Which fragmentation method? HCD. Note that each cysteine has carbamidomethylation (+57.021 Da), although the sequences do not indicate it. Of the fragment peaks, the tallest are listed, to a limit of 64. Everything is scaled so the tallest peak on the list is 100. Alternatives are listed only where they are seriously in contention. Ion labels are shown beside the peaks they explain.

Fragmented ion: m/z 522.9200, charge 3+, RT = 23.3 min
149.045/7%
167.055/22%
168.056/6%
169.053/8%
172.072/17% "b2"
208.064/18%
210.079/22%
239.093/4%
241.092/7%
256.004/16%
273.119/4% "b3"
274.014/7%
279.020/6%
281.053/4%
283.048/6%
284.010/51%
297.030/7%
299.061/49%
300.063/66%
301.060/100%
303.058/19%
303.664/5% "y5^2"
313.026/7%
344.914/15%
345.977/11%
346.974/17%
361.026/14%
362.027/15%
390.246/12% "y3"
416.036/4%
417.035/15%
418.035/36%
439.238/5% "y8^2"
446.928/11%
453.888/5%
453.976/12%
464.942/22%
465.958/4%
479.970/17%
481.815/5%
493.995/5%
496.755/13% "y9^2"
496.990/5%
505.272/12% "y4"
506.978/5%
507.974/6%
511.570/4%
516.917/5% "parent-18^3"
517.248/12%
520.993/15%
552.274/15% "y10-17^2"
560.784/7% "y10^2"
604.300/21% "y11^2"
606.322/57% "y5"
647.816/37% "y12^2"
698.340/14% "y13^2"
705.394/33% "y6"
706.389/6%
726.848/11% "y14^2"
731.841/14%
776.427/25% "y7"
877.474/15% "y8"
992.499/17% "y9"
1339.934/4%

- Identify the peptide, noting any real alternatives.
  {"NGTSSQDTAVTDSKR": "firm, 99%"}

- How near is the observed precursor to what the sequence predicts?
  Theory gives m/z 522.9167; the error is then +6.4 ppm.